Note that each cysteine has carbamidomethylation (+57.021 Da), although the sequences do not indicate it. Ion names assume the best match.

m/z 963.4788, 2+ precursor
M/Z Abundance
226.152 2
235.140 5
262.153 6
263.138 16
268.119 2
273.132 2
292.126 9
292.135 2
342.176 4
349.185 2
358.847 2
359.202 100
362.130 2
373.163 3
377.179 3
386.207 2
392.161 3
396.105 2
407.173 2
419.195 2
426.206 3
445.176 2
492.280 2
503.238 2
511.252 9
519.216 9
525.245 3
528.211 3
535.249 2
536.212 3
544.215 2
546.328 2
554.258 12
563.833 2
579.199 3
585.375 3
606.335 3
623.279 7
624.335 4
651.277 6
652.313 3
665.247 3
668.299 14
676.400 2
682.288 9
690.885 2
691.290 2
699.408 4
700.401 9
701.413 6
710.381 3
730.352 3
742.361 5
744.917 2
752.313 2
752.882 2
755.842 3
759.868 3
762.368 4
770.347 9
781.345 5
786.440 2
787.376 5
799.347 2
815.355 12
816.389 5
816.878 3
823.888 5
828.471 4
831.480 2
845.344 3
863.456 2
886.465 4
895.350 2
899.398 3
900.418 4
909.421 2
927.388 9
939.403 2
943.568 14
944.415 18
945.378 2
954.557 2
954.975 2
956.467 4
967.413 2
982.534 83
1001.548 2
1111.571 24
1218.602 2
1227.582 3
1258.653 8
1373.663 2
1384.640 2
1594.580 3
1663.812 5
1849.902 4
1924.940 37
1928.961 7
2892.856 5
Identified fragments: 262.153 [y2 +SR], 359.202 [y3 +P], 585.375 [y5 +LI], 699.408 [y6 +N], 828.471 [y7 +E], 982.534 [y9 +PG], 1111.571 [y10 +E], 1258.653 [y11 +F], 1663.812 [y14 +YQN], 263.138 [b2 +YV], 426.206 [b3 +Y], 554.258 [b4 +Q], 668.299 [b5 +N], 944.415 [b7 +FE], 342.176 [y3-17], 742.361 [y13-17(2+)], 823.888 [y14-17(2+)], 651.277 [b5-17], 927.388 [b7-17], 235.140 [a2], 954.975 [precursor-17(2+)], 511.252 [internal-PGENL], 624.335 [internal-PGENLI]
Putative peptide: YVYQNFEPGENLIPSR [very strong]
Modified residues: none; Monoisotopic mass: 1924.9319 Da; Error: +5.8 ppm; Matched intensity: 53%; Source protein: Vacuole membrane protein hfl11 (hfl1, Q09906)

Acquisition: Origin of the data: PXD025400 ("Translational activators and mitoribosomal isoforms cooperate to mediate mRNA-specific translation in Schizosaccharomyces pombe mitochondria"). Sample from Schizosaccharomyces pombe 927. Recorded for this sample: material: mitochondria; extract: anti-cMyc immunoprecipitate. The enzyme used for digestion was trypsin. Data acquired on timsTOF Pro.